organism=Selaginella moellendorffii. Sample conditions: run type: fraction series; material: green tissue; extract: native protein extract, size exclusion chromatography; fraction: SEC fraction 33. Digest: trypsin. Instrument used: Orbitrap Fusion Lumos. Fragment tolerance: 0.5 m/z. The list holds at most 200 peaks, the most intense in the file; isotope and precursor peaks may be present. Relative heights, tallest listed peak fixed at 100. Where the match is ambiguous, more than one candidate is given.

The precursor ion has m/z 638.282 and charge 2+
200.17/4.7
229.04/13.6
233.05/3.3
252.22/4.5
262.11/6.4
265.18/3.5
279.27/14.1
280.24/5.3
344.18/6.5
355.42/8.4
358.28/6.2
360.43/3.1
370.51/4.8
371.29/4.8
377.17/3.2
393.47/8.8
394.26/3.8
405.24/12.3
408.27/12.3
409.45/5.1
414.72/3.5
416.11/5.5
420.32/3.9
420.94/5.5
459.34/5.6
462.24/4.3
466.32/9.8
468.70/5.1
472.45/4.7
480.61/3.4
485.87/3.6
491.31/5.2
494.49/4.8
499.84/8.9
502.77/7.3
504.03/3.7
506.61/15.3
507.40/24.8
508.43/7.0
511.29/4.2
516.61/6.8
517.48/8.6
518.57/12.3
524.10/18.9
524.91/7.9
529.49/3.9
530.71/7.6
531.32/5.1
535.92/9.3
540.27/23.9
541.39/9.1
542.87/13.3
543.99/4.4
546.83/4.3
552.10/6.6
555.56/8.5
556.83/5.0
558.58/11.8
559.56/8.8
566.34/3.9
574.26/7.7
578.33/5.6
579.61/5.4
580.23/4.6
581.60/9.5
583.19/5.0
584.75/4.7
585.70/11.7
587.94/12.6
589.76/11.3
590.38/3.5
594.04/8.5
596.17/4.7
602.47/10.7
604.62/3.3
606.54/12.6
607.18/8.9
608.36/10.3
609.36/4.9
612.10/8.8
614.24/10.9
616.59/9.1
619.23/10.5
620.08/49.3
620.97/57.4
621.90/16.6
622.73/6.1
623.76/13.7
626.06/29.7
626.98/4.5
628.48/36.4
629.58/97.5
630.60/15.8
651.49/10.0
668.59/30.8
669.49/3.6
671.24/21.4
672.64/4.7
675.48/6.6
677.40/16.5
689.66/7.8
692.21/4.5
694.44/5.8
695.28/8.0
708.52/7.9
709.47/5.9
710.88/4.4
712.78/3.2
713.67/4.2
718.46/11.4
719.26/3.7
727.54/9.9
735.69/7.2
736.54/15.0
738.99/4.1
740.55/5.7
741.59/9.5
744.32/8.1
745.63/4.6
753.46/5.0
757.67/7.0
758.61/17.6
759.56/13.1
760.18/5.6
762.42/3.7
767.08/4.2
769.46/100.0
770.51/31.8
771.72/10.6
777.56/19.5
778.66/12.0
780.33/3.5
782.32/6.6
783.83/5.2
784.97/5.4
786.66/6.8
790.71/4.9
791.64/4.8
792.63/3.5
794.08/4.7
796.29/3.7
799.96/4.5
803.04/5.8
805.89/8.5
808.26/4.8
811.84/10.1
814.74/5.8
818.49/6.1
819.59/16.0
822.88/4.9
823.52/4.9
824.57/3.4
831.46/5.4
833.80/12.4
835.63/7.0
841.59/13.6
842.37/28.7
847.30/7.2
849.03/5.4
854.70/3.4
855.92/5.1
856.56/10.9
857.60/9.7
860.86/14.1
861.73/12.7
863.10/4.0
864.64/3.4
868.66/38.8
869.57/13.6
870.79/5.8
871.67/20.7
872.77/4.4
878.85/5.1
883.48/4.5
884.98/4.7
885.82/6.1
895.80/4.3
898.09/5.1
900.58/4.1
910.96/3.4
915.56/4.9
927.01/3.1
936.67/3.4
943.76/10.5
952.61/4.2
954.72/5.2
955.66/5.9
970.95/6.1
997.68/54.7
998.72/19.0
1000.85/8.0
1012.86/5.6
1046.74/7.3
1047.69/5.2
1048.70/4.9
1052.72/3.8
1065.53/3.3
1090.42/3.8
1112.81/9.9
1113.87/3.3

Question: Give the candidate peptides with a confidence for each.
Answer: YDEVTQFMDK
Conf.: 99%

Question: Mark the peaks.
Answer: y3 = 393.47; y4 = 540.27; y5 = 668.59; y6 = 769.46; y7 = 868.66; y8 = 997.68; y9 = 1112.81; b2 = 279.27; b3 = 408.27; b4 = 507.40; b5 = 608.36; b6 = 736.54; b7 = 883.48; y5-NH3 = 651.49; b6-H2O = 718.46; prec-H2O^2+ = 629.58; b4 13C = 508.43; y4 13C = 541.39; b5 13C = 609.36; y5 13C = 669.49; b6-H2O 13C = 719.26; y6 13C = 770.51; y7 13C = 869.57; y8 13C = 998.72; y9 13C = 1113.87

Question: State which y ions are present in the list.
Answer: y3, y4, y5, y6, y7, y8 and y9.

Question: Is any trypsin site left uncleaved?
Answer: None present.